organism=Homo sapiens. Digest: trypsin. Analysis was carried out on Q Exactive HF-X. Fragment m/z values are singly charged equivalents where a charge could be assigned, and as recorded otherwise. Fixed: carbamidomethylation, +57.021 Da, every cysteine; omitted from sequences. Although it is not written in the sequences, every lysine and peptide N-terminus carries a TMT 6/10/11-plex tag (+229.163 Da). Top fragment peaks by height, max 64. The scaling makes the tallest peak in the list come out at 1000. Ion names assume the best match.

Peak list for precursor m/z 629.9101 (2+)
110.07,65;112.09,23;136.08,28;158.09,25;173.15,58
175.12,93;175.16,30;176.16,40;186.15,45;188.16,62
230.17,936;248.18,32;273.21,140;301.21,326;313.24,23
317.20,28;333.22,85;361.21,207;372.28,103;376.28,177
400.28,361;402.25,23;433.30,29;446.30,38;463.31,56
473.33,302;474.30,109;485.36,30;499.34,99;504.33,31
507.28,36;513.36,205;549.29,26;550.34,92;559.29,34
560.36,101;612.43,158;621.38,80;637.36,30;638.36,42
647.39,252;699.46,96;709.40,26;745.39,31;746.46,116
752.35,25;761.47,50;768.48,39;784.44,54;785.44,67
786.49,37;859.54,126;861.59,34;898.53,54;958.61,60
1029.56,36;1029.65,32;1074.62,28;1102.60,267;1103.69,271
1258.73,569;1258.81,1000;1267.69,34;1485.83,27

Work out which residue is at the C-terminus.
It is lysine (K).

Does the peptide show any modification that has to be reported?
None to report.

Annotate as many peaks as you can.
230.17: tag ion; 273.21: a1; 301.21: b1; 372.28: a2; 376.28: y1; 400.28: b2; 473.33: y2; 485.36: a3; 513.36: b3; 560.36: y3; 612.43: b4; 647.39: y4; 699.46: b5; 746.46: y5; 768.48: b6-H2O; 786.49: b6; 859.54: y6; 958.61: y7; 1258.81: prec

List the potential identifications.
1. AVIVSSPK, probability 99%

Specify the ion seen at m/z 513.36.
m/z 513.36 is identified as b3, representing the first 3 residues (AVI), charge 1+.

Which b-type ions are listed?
b1, b2, b3, b4, b5 and b6.

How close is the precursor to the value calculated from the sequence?
Compared with the calculated m/z (629.9104), the error amounts to -0.5 ppm.